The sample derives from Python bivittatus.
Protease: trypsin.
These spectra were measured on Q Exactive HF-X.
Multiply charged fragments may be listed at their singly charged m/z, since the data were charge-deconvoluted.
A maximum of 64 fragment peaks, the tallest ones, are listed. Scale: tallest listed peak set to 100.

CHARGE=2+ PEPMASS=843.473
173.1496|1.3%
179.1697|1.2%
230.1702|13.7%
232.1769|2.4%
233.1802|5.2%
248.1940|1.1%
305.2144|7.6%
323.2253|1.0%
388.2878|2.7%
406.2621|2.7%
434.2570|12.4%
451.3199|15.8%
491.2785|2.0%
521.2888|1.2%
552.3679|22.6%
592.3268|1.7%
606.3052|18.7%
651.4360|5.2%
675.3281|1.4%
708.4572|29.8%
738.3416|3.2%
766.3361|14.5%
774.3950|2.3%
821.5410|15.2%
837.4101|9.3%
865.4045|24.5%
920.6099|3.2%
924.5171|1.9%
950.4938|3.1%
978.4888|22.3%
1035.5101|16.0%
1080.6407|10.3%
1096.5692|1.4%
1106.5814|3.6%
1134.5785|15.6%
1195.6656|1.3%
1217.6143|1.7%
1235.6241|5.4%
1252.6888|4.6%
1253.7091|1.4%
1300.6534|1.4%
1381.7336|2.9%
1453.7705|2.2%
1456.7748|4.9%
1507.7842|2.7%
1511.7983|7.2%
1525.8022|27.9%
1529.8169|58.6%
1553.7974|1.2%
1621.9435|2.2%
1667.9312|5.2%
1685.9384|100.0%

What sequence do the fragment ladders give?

Converting the precursor at m/z 843.473 (2+) to neutral mass gives 1684.931 Da.

For the y series, read from the C-terminus and start from water plus a proton (19.018):
y1 451.3199: +432.3021 = K(+304.21)
y2 552.3679: +101.0480 = T
y3 651.4360: +99.0681 = V
y4 708.4572: +57.0212 = G
y5 821.5410: +113.0838 = L/I
y6 920.6099: +99.0689 = V
y7 1080.6407: +160.0308 = C(+57.02)
y8 1195.6656: +115.0249 = D
y9 1252.6888: +57.0232 = G
Between the last y ion and the whole peptide (MH+): 433.25 = E with the terminal +304.21

Beginning at a proton (1.007), read the b ions from the N-terminus:
b1 434.2570: +433.2497 = E with the terminal +304.21
b2 491.2785: +57.0215 = G
b3 606.3052: +115.0267 = D
b4 766.3361: +160.0309 = C(+57.02)
b5 865.4045: +99.0684 = V
b6 978.4888: +113.0843 = L/I
b7 1035.5101: +57.0213 = G
b8 1134.5785: +99.0684 = V
b9 1235.6241: +101.0456 = T
MH+ less water exceeds the last b ion by 432.30, corresponding to K(+304.21)

(+304.21)-EGDC(+57.02)VIGVTK(+304.21) matches; calculated mass 1684.932 Da. The mass differences alone cannot distinguish L from I.

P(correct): 99%
Annotation: parent at 1685.94 | y4 at 708.46 | b5 at 865.40 | y2 at 552.37 | b6 at 978.49 | b3 at 606.31 | b7 at 1035.51 | y1 at 451.32 | b8 at 1134.58 | y5 at 821.54 | b4 at 766.34 | b1 at 434.26 | y7 at 1080.64 | a5 at 837.41 | cleaved tag at 305.21 | b9 at 1235.62 | y3 at 651.44 | y9 at 1252.69 | a8 at 1106.58 | y6 at 920.61 | a4 at 738.34 | a6 at 950.49 | a1 at 406.26 | b2 at 491.28 | b9-18 at 1217.61 | y8 at 1195.67